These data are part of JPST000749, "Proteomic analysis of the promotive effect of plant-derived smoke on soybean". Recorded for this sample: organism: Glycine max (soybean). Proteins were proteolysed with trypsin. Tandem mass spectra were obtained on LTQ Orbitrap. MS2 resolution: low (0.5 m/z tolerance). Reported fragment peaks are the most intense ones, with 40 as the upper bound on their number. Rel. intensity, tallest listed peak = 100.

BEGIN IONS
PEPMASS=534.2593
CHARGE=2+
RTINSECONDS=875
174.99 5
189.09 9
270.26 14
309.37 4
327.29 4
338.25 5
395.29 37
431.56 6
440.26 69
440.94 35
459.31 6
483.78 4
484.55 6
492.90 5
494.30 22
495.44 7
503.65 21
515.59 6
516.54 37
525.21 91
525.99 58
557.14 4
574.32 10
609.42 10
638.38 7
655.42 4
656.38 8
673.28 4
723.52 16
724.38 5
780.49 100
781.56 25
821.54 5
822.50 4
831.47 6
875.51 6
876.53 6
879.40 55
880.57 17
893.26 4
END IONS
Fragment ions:
y2	338.25
y3	395.29
y4	494.30
y5	609.42
y6	723.52
y7	780.49
y8	879.40
y8(2+)	440.26
y9(2+)	483.78
b2	189.09
b5	459.31
b6	574.32
b7	673.28
b3-H2O	270.26
b4-H2O	327.29
b7-H2O	655.42
b7-NH3	656.38
b9-H2O	875.51
parent-H2O(2+)	525.21
y4 iso1	495.44
y6 iso1	724.38
y7 iso1	781.56
y8 iso1	880.57
Peptide call: TSVGNDVGYR
Probability: 99%
Mods: none; Chemical formula: C44H70N14O17; Explained intensity: 71%; Backbone bonds with an ion: 8 of 9; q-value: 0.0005; Stretches of unproven order: Y9-R10